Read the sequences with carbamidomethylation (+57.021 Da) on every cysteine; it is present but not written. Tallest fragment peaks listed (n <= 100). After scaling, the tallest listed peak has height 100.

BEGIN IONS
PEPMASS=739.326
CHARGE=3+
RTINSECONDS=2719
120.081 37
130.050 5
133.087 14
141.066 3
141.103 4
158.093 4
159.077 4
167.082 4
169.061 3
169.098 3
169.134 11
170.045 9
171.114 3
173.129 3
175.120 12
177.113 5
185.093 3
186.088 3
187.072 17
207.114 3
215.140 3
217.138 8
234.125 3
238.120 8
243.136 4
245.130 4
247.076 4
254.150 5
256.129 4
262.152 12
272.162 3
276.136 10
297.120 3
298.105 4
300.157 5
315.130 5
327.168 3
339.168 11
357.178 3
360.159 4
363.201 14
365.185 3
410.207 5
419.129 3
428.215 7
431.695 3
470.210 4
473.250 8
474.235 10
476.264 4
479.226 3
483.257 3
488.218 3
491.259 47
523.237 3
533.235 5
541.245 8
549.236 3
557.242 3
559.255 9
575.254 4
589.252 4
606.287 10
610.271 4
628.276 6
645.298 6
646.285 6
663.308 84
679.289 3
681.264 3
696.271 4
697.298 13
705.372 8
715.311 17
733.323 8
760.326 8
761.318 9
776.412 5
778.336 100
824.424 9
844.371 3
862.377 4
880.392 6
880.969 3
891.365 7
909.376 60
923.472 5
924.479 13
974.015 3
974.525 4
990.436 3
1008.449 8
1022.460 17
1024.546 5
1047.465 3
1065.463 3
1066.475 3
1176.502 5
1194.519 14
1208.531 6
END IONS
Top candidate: APSATMSSFQGELMDGDQTSR [confident, 99%]
Mods: none
Elemental formula: C89H142N26O36S2
Monoisotopic mass: 2214.9521 Da
Protein: E3 ubiquitin-protein ligase RNF34 (RNF34, Q969K3)
Protein positions: 185-205
Protein's organism: Homo sapiens
Precursor neutral mass: 2214.956 Da
Matched peaks: y1 = 175.120 | y2 = 262.152 | y3 = 363.201 | y4 = 491.259 | y5 = 606.287 | y6 = 663.308 | y7 = 778.336 | y8 = 909.376 | y9 = 1022.460 | y11 = 1208.531 | b2 = 169.098 | b3 = 256.129 | b4 = 327.168 | b5 = 428.215 | b6 = 559.255 | b7 = 646.285 | b8 = 733.323 | b9 = 880.392 | b10 = 1008.449 | b11 = 1065.463 | b12 = 1194.519 | y1-NH3 = 158.093 | y4-H2O = 473.250 | y4-NH3 = 474.235 | y6-H2O = 645.298 | y7-H2O = 760.326 | y8-H2O = 891.365 | b3-H2O = 238.120 | b5-H2O = 410.207 | b6-H2O = 541.245 | b7-H2O = 628.276 | b8-H2O = 715.311 | b9-H2O = 862.377 | b10-H2O = 990.436 | b11-H2O = 1047.465 | b12-H2O = 1176.502 | a2 = 141.103 | internal SA-H2O = 141.066 | internal SA = 159.077 | internal PS-H2O = 167.082 | internal GE-H2O = 169.061 | internal PS = 185.093 | internal QG = 186.088 | internal GE = 187.072 | internal EL-CO = 215.140 | internal LM-CO = 217.138 | internal EL = 243.136 | internal LM = 245.130 | internal MD = 247.076 | internal FQ = 276.136 | internal QGE-H2O = 297.120 | internal GEL = 300.157 | internal QGE = 315.130 | internal PSAT = 357.178 | internal LMD = 360.159 | internal PSATM = 488.218 | internal PSATMS = 575.254 | Imm-F = 120.081 | b11+i = 1066.475

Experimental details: The analysed material came from Homo sapiens. Tandem mass spectra were obtained by HCD.